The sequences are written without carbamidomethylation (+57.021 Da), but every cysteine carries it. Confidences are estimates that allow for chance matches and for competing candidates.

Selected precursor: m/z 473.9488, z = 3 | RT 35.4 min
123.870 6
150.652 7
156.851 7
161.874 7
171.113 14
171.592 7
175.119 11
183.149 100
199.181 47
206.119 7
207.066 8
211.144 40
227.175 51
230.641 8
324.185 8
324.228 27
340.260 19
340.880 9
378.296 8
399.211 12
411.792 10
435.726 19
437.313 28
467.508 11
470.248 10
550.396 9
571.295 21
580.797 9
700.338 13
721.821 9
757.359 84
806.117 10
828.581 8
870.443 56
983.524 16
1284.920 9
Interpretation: PILLIIGETAHSR
Chance of being right: 99%
Alternative assignments: none
Theoretical neutral mass: 1418.8245 Da; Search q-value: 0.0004; From protein: Hydrolase of the alpha/beta superfamily-like protein (Fjoh_3098, A5FFA7); Position in protein: 286-298; Order not fixed by the main ion series: P1-I2, H11-S12
Peak identities: {"y1": 175.119, "y3": 399.211, "y4": 470.248, "y5": 571.295, "y6": 700.338, "y7": 757.359, "y8": 870.443, "y8 2+": 435.726, "y9": 983.524, "b2": 211.144, "b3": 324.228, "b4": 437.313, "b5": 550.396, "a2": 183.149, "int(IG)": 171.113, "int(IL-CO)": 199.181, "int(IL)": 227.175, "int(ILL)": 340.260}

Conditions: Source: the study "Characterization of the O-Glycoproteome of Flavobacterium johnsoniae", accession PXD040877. The specimen is from Flavobacterium johnsoniae UW101. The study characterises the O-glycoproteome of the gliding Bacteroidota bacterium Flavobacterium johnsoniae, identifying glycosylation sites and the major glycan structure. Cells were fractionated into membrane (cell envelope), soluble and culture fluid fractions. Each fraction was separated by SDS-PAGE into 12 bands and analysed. Recorded for this sample: strain: UW101; extract: SDS-PAGE gel bands, trypsin digest. Peptides were generated by digestion with trypsin. What were the spectra measured on? Orbitrap Fusion Lumos.